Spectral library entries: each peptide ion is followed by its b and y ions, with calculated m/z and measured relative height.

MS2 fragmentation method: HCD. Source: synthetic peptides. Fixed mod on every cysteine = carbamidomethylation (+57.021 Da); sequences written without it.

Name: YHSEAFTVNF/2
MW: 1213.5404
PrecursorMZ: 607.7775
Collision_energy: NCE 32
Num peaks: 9
166.086 100 y1
280.129 35 y2
301.130 21 b2
388.162 8 b3
517.204 9 b4
588.241 21 b5
735.310 25 b6
836.357 27 b7
935.426 54 b8

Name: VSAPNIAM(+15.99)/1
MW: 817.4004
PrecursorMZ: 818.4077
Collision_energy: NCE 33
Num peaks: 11
166.053 12 y1
237.090 16 y2
258.145 3 b3
350.174 13 y3
355.198 2 b4
464.217 4 y4
469.241 13 b5
561.270 100 y5
582.325 19 b6
632.307 17 y6
653.362 6 b7

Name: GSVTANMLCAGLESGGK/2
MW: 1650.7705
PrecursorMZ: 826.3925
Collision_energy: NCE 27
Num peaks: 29
147.113 2 y1
204.134 3 y2
244.129 5 b3
261.156 13 y3
345.177 24 b4
348.188 28 y4
416.214 11 b5
477.230 21 y5
530.257 6 b6
590.314 7 y6
618.789 5 y12²⁺
647.336 38 y7
654.308 3 y13²⁺
661.297 17 b7
704.832 13 y14²⁺
718.373 39 y8
754.366 6 y15²⁺
774.381 7 b8
878.404 100 y9
934.412 3 b9
991.488 99 y10
1005.449 4 b10
1062.471 2 b11
1122.528 43 y11
1175.555 1 b12
1236.571 70 y12
1307.608 33 y13
1391.629 3 b14
1408.656 20 y14

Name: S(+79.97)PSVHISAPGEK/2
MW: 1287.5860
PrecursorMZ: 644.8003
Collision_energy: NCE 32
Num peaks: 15
147.113 38 y1
265.058 10 b2
333.177 10 y3
352.090 7 b3
419.725 40 y8²⁺
430.230 100 y4
469.259 26 y9²⁺
501.267 22 y5
512.775 15 y10²⁺
561.301 54 y11²⁺
588.299 71 y6
701.383 73 y7
838.442 91 y8
937.510 28 y9
1024.542 5 y10